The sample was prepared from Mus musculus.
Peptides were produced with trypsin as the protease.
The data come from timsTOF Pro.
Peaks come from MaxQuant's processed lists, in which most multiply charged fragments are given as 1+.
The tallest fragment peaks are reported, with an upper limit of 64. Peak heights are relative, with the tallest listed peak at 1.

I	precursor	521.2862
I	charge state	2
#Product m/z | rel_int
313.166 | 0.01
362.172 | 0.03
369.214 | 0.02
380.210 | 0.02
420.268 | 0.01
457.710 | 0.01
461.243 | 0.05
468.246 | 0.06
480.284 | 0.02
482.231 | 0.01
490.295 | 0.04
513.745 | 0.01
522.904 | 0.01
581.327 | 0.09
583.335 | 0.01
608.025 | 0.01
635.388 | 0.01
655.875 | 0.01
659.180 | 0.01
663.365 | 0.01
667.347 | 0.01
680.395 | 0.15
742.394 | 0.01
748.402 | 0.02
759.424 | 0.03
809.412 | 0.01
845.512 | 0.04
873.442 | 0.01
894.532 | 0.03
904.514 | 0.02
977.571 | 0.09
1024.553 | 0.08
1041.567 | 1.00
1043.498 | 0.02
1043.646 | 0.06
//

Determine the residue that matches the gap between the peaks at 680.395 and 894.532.
The separation is 214.137, consistent with lysine (K) with hydroxyisobutyrylation at residue mass 214.132.

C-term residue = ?
Lysine, K.

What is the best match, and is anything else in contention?
M(+15.99)K(+86.04)VISSFK
ID confidence: good, 90%

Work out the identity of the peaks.
b2 = 362.172; b3 = 461.243; y4 = 468.246; y5 = 581.327; y6-NH3 = 663.365; y6 = 680.395; b6 = 748.402; y7 = 894.532; prec = 1041.567